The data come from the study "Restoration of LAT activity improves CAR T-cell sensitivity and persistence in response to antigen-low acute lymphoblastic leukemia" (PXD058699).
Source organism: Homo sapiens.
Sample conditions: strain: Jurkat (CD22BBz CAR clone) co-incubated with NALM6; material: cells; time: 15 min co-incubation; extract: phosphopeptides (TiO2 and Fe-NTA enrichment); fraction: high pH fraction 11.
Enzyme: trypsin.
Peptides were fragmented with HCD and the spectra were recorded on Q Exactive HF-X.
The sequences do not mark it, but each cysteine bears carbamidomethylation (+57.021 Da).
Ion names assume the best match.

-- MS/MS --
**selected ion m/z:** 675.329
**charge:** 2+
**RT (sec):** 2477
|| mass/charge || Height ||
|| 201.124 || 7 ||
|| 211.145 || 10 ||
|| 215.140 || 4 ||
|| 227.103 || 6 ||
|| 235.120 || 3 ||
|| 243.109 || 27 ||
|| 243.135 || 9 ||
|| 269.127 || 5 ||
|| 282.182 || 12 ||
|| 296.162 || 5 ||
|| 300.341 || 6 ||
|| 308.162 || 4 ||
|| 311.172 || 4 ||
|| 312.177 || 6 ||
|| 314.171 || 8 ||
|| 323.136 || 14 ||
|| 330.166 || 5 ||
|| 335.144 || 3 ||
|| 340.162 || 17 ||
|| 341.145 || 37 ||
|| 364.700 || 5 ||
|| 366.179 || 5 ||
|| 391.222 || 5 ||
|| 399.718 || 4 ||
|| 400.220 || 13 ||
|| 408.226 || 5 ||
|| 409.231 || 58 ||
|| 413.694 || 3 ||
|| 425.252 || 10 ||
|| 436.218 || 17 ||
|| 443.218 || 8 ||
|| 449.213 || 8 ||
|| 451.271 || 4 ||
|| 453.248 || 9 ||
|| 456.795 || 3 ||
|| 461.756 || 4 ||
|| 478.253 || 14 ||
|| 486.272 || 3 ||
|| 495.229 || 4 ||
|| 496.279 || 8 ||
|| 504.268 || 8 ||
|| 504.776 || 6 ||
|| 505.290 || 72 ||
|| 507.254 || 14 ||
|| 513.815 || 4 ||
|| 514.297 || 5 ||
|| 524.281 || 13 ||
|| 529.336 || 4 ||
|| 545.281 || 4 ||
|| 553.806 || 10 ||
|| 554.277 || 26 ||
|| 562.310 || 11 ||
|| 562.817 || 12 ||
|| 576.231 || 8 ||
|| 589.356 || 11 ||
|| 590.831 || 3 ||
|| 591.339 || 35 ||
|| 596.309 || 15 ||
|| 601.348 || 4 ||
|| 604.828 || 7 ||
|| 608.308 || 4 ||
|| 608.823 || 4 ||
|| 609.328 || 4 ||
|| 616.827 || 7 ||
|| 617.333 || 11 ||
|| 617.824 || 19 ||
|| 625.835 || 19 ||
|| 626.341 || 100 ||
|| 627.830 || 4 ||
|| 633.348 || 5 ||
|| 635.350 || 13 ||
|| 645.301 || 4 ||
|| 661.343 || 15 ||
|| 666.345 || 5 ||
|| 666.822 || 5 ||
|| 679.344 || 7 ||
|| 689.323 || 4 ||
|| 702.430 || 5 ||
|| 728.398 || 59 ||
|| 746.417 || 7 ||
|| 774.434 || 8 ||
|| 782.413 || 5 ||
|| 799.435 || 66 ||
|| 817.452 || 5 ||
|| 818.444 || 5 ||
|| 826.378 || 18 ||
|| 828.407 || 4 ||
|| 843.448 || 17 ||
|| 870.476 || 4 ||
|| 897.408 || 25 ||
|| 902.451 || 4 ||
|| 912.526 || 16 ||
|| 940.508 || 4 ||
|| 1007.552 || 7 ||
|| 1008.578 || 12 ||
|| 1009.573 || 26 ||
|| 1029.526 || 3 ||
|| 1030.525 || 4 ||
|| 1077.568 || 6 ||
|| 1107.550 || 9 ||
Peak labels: 312.177 = y2 +HR; 409.231 = y3 +P; 576.231 = y4 +S[+79.9663]; 689.323 = y5 +I; 826.378 = y6 +H; 413.694 = y6 2+; 897.408 = y7 +A; 449.213 = y7 2+; 1107.550 = y9 +PI; 554.277 = y9 2+; 243.109 = b3 +AGN; 340.162 = b4 +P; 453.248 = b5 +I; 524.281 = b6 +A; 661.343 = b7 +H; 774.434 = b8 +I; 391.222 = y3-H2O; 478.253 = y4-H3PO4; 591.339 = y5-H3PO4; 728.398 = y6-H3PO4; 364.700 = y6-H3PO4 2+; 799.435 = y7-H3PO4; 400.220 = y7-H3PO4 2+; 912.526 = y8-H3PO4; 1009.573 = y9-H3PO4; 505.290 = y9-H3PO4 2+; 545.281 = y9-H2O 2+; 562.310 = y10-H3PO4 2+; 590.831 = y11-H3PO4 2+; 323.136 = b4-NH3; 436.218 = b5-NH3; 507.254 = b6-NH3; 843.448 = b9-H3PO4; 940.508 = b10-H3PO4; 1077.568 = b11-H3PO4; 425.252 = a5; 633.348 = a7; 626.341 = precursor-H3PO4 2+; 666.822 = precursor-NH3 2+; 211.145 = PI internal; 235.120 = PH internal; 269.127 = GNP internal; 282.182 = PIA internal; 562.817 = y10-H3PO4 2+ isotope
Best candidate: AGNPIAHIS[+79.9663]PHR
Match confidence: 99%
PTMs: phosphorylation on S9
Molecular formula: C55H89N20O18P
Theoretical neutral mass: 1348.6401 Da
Intensity explained: 68%
Bonds covered: 8 of 11
Protein: Mitogen-activated protein kinase kinase kinase kinase 1 (MAP4K1, Q92918)
Location: 578-589